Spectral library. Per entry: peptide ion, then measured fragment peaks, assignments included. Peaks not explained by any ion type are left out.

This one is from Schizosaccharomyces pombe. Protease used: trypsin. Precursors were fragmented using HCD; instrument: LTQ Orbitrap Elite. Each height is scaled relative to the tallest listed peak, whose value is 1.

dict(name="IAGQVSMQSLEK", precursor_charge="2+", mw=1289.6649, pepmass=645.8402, data=[(129.066, 0.03, "int AG"), (147.113, 0.06, "y1"), (157.133, 0.37, "a2"), (185.128, 0.52, "b2"), (186.087, 0.21, "int GQ"), (242.150, 0.09, "b3"), (257.124, 0.17, "int AGQ"), (276.155, 0.08, "y2"), (285.155, 0.09, "int GQV"), (342.213, 0.07, "a4"), (356.192, 0.16, "int AGQV"), (370.208, 0.27, "b4"), (389.239, 0.04, "y3"), (441.283, 0.08, "a5"), (452.248, 0.03, "b5-NH3"), (461.238, 0.03, "y8 2+"), (469.277, 0.13, "b5"), (476.272, 0.11, "y4"), (516.263, 0.06, "y9-H2O 2+"), (525.265, 0.03, "y9 2+"), (545.266, 0.07, "y10-NH3 2+"), (553.776, 0.04, "y10 2+"), (580.784, 0.04, "y11-NH3 2+"), (589.299, 0.08, "y11 2+"), (604.329, 0.10, "y5"), (636.840, 0.03, "prec-H2O 2+"), (637.329, 0.04, "prec-NH3 2+"), (735.370, 0.16, "y6"), (822.402, 1.00, "y7"), (921.470, 0.69, "y8"), (1049.529, 0.07, "y9"), (1089.520, 0.07, "y10-NH3"), (1106.550, 0.68, "y10"), (1160.556, 0.03, "y11-NH3"), (1177.585, 0.32, "y11")])
Probability correct: 0.99